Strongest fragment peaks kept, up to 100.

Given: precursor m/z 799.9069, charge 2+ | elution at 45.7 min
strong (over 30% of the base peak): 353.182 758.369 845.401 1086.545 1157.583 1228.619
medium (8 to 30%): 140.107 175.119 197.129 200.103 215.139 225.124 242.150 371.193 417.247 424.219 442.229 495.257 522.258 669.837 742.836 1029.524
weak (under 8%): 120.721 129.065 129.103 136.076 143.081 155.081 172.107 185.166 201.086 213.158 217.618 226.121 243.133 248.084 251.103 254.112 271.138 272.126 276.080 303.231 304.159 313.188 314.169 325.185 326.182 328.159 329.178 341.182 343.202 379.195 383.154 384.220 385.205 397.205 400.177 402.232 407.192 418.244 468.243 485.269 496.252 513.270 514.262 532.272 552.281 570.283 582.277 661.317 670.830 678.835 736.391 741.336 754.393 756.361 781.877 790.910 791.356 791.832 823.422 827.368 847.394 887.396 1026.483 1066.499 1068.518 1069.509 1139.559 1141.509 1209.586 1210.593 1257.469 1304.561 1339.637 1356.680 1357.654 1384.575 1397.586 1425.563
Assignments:
175.12 y1
304.16 y2
417.25 y3
532.27 y4
661.32 y5
758.37 y6
845.40 y7
1029.52 y8
1086.55 y9
1157.58 y10
1228.62 y11
1356.68 y12
243.13 b2
371.19 b3
442.23 b4
513.27 b5
570.28 b6
514.26 y4-H2O
741.34 y6-NH3
1069.51 y9-NH3
669.84 y12-H2O++
225.12 b2-H2O
353.18 b3-H2O
424.22 b4-H2O
495.26 b5-H2O
552.28 b6-H2O
215.14 a2
343.20 a3
129.07 int AG
143.08 int AA
172.11 int QA-CO
200.10 int QA
242.15 int LQ
271.14 int QAA
313.19 int LQA
First choice: ELQAAGK[Propionyl]SPEDLER, 0.90
Molecular formula: C67H111N19O26
Calculated monoisotopic mass: 1597.7948 Da
Cleavages seen: 12 of 13
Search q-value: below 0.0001
Species: Homo sapiens
Precursor neutral mass: 1597.799 Da

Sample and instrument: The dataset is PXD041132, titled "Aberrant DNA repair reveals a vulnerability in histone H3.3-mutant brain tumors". Sample: Homo sapiens. Sample details: strain: U2OS; material: cells (histone gel bands from total extract). Cleaved with trypsin. These are HCD spectra acquired on Q Exactive HF.